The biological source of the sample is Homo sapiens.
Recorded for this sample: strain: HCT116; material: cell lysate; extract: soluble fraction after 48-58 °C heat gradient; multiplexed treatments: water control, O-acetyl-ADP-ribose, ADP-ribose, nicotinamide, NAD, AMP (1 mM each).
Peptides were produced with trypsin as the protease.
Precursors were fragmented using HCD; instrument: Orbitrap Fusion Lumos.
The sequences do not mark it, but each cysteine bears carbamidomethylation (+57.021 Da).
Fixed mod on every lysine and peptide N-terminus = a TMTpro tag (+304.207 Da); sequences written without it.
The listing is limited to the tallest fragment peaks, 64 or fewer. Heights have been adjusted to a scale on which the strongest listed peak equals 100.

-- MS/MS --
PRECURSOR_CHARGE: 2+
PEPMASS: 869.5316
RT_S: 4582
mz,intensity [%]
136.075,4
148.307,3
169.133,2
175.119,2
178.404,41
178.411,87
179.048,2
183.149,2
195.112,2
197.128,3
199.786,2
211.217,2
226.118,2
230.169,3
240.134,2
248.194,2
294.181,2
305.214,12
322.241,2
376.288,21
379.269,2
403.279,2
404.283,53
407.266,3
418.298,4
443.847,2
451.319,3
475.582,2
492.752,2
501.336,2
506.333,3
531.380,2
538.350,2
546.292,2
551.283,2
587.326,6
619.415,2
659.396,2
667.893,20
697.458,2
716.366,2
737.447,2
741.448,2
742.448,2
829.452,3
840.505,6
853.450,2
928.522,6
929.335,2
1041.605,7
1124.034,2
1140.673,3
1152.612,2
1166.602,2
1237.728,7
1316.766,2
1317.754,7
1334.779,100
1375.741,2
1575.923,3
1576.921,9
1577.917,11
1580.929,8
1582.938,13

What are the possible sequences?
VPPVIVLENQGLR
Confidence: 99%
Runners-up: none

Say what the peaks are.
169.133 = int. PV-CO | 175.119 = y1 | 195.112 = int. PP | 197.128 = int. PV | 294.181 = int. PPV | 305.214 = cleaved tag | 376.288 = a1 | 404.283 = b1 | 407.266 = int. PPVI | 501.336 = b2 | 506.333 = int. PPVIV | 587.326 = y5 | 619.415 = int. PPVIVL | 667.893 = y12^2+ | 697.458 = b4 | 716.366 = y6 | 829.452 = y7 | 928.522 = y8 | 1041.605 = y9 | 1140.673 = y10 | 1237.728 = y11 | 1316.766 = y12-H2O | 1317.754 = y12-NH3 | 1334.779 = y12

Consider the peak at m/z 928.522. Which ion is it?
Peak m/z 928.522 -> y8: the last 8 residues (VLENQGLR), charge 1+.